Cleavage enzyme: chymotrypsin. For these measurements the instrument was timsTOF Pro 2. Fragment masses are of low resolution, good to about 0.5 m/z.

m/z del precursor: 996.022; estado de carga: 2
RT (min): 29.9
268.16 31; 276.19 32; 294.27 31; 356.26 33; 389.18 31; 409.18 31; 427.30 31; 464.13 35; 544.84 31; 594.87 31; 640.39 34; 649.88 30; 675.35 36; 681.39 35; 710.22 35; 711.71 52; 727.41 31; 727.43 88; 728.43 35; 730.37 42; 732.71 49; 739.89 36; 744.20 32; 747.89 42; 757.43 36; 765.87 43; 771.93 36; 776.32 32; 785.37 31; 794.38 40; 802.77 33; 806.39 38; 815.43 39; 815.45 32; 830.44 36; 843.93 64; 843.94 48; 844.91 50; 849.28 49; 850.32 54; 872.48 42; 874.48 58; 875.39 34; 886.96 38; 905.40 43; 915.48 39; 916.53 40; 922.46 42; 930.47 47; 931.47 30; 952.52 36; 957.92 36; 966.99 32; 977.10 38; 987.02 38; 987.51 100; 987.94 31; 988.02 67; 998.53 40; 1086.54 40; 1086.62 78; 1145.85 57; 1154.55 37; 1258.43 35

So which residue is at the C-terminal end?
Leucine or isoleucine, L/I.

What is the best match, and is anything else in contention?
VKQKGADFLVTEVENGGSL [0.99]

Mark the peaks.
{"276.19": "y3", "675.35": "y7", "905.40": "y9", "356.26": "b3", "727.43": "b7", "874.48": "b8", "1086.62": "b10", "987.02": "parent-H2O^2", "728.43": "b7 iso1", "875.39": "b8 iso1"}

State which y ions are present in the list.
y3, y7 and y9.